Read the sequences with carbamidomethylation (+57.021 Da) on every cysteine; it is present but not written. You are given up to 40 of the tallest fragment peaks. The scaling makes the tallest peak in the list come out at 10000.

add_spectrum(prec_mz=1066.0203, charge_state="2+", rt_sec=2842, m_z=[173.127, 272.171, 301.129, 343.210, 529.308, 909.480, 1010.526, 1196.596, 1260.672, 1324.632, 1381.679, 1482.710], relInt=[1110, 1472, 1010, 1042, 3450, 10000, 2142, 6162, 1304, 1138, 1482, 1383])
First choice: TVFEATTGQGETPPADSVAPR
How sure: fairly confident, 90%
Modifications: none; Formula: C91H143N25O34; Monoisotopic mass: 2130.0229 Da; Share of listed intensity explained: 93%; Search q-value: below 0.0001; From protein: Exodeoxyribonuclease 7 large subunit (xseA, A0A4Y4B819); Position in protein: 23-43; Neutral mass: 2130.026 Da; Stretches of unproven order: T1-T6, G10-E11, P13-D16, S17-V18, P20-R21
Assignments: y9 909.480, y12 1196.596, y5 529.308, y10 1010.526, y14 1381.679, y2 272.171, y15 1482.710, y13 1324.632, a2 173.127, y3 343.210

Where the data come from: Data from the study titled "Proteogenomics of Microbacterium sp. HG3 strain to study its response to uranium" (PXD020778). The biological source of the sample is Microbacterium sp. The sample: strain: HG3. The protease here was trypsin. The data come from Q Exactive HF.